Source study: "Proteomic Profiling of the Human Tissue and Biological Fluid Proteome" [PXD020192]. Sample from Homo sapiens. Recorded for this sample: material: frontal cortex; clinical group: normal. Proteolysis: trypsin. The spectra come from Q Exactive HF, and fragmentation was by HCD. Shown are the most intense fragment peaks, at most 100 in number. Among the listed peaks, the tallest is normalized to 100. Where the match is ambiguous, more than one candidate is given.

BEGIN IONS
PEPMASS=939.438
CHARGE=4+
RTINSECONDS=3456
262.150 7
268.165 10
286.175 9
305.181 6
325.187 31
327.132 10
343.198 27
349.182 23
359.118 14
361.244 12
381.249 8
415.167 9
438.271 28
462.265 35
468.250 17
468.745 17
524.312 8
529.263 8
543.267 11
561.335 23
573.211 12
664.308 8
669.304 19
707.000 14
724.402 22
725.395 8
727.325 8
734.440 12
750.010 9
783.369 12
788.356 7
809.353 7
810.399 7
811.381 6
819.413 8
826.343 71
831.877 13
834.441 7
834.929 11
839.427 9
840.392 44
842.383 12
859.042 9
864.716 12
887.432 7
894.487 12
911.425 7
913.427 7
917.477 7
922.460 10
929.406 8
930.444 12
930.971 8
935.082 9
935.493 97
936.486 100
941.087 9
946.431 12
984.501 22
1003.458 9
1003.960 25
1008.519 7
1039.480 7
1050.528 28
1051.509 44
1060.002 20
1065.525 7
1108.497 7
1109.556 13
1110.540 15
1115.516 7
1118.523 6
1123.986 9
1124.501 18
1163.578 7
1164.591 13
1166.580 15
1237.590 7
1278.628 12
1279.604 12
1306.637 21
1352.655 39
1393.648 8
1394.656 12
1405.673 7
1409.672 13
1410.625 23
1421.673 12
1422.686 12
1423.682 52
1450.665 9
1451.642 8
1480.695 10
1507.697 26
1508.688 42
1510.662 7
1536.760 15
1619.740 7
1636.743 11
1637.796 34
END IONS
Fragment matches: y2 +SR at 262.150; y3 +S at 349.182; y4 +L at 462.265; y5 +V at 561.335; y6 +Y at 724.402; y7 +N(deam) at 839.427; y8 +P at 936.486; y8²⁺ at 468.745; y9 +D at 1051.509; y10 +L at 1164.591; y11 +D at 1279.604; y12 +D at 1394.656; y13 +G at 1451.642; y14 +G at 1508.688; y15 +Q at 1636.743; b4 at 415.167; b5 +K at 543.267; b8 +PSD at 842.383; b10 +EH at 1108.497; b12²⁺ +KT at 669.304; b14²⁺ +DL at 783.369; b15²⁺ +N at 840.392; b17²⁺ +PD at 946.431; b18²⁺ +N at 1003.458; b19²⁺ +L at 1060.002; b19³⁺ at 707.000; y15-NH3 at 1619.740; b15-NH3²⁺ at 831.877; b20-NH3²⁺ at 1115.516; LNP internal at 325.187; NPD internal at 327.132
Match: HGGYKPSDEHKTDLNPDNLQGGDDLDPN(deam)YVLSSR 0.90
Modifications: deamidation on N28 | Formula: C159H240N46O60 | Theoretical neutral mass: 3753.7143 Da | Share of listed intensity explained: 37% | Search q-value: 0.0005 | Source protein: Creatine kinase B-type (CKB, P12277) | Location: 97-130 | Organism: Homo sapiens | Precursor neutral mass: 3753.723 Da | Order not fixed by the main ion series: H1-Y4, P6-D8, E9-H10, K11-T12, D13-L14, P16-D17, S33-R34